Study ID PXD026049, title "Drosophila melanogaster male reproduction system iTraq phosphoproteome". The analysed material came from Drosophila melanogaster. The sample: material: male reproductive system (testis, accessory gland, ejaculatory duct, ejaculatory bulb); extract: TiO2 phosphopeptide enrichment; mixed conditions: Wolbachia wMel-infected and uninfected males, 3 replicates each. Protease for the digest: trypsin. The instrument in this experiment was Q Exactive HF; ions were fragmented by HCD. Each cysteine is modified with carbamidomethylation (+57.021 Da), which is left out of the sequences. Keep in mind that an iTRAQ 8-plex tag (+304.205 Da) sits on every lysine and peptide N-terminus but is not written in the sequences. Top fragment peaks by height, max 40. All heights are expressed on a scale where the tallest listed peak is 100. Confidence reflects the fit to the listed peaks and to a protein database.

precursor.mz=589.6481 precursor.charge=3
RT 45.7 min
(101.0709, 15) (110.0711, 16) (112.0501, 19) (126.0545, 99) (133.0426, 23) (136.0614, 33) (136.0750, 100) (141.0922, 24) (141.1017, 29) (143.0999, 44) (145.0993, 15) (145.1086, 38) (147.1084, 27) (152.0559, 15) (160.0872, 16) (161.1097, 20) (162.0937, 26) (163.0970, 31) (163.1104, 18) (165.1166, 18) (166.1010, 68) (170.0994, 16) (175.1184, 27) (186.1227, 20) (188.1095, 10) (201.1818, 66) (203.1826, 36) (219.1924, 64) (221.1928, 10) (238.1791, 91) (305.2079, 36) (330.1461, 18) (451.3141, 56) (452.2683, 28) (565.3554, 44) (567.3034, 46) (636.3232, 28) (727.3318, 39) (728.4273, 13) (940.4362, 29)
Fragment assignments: y1 +K at 451.31, y2 +N at 565.36, b2 +FD at 567.30, b3 +C at 727.33, b5 +VN at 940.44, imm C(cam) at 133.04, imm Y at 136.08, intact tag at 305.21
Leading candidate: FDCVNVYNK
Confidence: very high, 99%
Modified residues: only the fixed ones; Chemical formula: C65[13C]14H123N19[15N]2O22S; Theoretical neutral mass: 1765.9283 Da; Error: -3.3 ppm; Source protein: Lectin30A (lectin-30A, Q6GV01); Location: 194-202; Taxon: Drosophila melanogaster